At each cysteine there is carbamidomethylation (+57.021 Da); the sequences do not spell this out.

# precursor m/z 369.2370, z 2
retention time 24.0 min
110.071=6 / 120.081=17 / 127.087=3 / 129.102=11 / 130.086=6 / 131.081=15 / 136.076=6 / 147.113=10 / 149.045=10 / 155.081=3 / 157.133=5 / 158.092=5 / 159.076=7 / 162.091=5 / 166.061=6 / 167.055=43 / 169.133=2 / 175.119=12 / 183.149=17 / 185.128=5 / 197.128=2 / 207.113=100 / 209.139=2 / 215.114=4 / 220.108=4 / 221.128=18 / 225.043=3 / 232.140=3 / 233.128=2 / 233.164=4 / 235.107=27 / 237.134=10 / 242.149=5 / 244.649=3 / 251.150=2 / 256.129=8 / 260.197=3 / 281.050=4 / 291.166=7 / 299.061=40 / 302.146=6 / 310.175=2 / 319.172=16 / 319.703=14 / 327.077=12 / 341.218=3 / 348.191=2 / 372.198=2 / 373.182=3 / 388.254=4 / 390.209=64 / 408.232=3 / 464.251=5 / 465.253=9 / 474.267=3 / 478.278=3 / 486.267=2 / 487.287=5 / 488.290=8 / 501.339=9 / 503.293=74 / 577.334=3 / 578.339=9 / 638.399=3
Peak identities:
m/z 147.11: y_1
m/z 260.20: y_2
m/z 388.25: y_4
m/z 501.34: y_5
m/z 638.40: y_6
m/z 319.70: y_6^2+
m/z 237.13: b_2
m/z 478.28: b_5
m/z 129.10: y_1-H2O
m/z 130.09: y_1-NH3
m/z 209.14: a_2
m/z 110.07: Imm-H
Possible peptides: {"VHLGALK": "probable, 90%"}
Modifications: none | Elemental formula: C34H60N10O8 | Share of listed intensity explained: 11% | Backbone bonds with an ion: 5 of 6 | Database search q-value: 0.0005 | From protein: Pre-mrna-processing-splicing factor (A0A0F7STH4) | Location: 108-114 | Taxon: Phaffia rhodozyma | Precursor neutral mass: 736.459 Da | Residues whose order the peaks leave open: G4-A5
Further peaks fit a co-eluting peptide: SFIASGR/2 at m/z 369.20, with y_1 175.12, y_2 232.14, b_2 235.11, y_3 319.17, b_3 348.19, y_4 390.21, y_5 503.29

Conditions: The sample was taken from Phaffia rhodozyma. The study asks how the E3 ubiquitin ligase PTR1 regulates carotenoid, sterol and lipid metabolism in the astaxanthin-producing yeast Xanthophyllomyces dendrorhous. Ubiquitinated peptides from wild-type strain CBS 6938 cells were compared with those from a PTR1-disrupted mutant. Sample details: strain: CBS 6938; material: cells; time: 12 h culture; extract: K-ε-GG ubiquitin remnant peptide enrichment. The proteins were cleaved with trypsin. Instrument: Q Exactive HF-X; fragmentation: HCD.